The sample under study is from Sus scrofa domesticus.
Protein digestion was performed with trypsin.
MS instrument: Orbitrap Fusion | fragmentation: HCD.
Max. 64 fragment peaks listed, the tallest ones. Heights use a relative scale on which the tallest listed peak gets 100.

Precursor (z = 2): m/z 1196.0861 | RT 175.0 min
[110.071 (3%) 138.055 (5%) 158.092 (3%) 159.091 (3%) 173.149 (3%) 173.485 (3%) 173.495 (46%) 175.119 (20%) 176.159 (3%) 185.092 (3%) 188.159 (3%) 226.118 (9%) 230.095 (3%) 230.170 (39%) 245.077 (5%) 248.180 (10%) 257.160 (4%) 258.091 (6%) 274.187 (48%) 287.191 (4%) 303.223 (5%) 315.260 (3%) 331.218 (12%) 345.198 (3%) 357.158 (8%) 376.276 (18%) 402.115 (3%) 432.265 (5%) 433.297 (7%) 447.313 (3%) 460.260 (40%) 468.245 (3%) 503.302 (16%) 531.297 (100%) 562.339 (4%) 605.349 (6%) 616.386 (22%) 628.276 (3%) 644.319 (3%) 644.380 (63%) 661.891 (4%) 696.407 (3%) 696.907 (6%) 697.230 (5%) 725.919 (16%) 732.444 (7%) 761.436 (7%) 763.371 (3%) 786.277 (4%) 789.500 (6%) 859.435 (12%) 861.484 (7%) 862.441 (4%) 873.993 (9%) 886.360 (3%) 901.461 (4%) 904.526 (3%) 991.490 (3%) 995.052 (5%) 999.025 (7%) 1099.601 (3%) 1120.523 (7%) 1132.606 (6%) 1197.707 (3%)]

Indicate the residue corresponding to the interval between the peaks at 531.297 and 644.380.
The step is 113.083; leucine or isoleucine (L/I) has residue mass 113.084 and matches it.

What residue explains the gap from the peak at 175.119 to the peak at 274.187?
Observed 99.068, residue mass 99.068, matched to valine (V).

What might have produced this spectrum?
(tmt)-TEAIPC(cam)VVGDEEVWTSDVR (99%)

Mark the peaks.
175.119 is y1, 274.187 is y2, 763.371 is y6, 862.441 is y7, 991.490 is y8, 1120.523 is y9, 331.218 is b1, 460.260 is b2, 531.297 is b3, 644.380 is b4, 901.461 is b6, 1099.601 is b8, 158.092 is y1-17, 257.160 is y2-17, 303.223 is a1, 432.265 is a2, 503.302 is a3, 616.386 is a4, 230.095 is internal PC(cam)-28, 245.077 is internal DE, 258.091 is internal PC(cam), 357.158 is internal PC(cam)V, 628.276 is internal PC(cam)VVGD, 159.091 is imm. W, 230.170 is whole tag

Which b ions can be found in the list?
b1, b2, b3, b4, b6 and b8.

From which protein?
Multifunctional fusion protein (A0A8D0W9Q0), residues 115 to 133 (not unique: other genes encoding it, 23).